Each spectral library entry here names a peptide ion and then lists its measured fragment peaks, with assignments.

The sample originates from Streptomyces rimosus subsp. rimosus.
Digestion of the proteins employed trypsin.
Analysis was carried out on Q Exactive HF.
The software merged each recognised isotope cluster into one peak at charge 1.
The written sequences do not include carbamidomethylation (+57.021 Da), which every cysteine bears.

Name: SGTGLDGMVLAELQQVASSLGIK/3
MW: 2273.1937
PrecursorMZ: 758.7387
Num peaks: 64
159.075 11 internal GT
159.091 9
171.113 8 internal GL
175.119 21
183.150 8
185.129 10 internal LA
185.165 8
191.087 9
197.129 9
201.087 17 internal AE
211.144 8
215.139 13
217.136 8
225.123 8
229.119 8 internal LD
240.098 10
242.151 19 internal LQ
257.125 9 internal QQ
285.121 8 b4-18
300.155 15
314.172 14 internal LAE
317.219 20 y3
326.168 12
353.181 9
357.140 11
370.209 11 internal LQQ
398.207 15 b5-18
416.213 15 b5
430.305 9 y4
473.275 14
517.336 17 y5
570.263 8
604.369 40 y6
675.405 100 y7
701.291 18 b8-18
716.433 8
719.308 9 b8
722.339 11
740.394 10
741.374 8
773.406 11
774.473 57 y8
800.360 24 b9-18
817.481 17
818.369 20 b9
883.404 8
885.516 17
902.534 55 y9
913.449 17 b10-18
931.450 8 b10
932.505 9
933.516 14
983.543 16
984.502 12
987.585 18
1002.496 14 b11
1013.566 18 y10-17
1030.592 27 y10
1046.607 10
1054.580 11
1113.526 13 b12-18
1116.632 10
1131.538 24 b12
1143.669 13 y11
Confidence in the match: 99%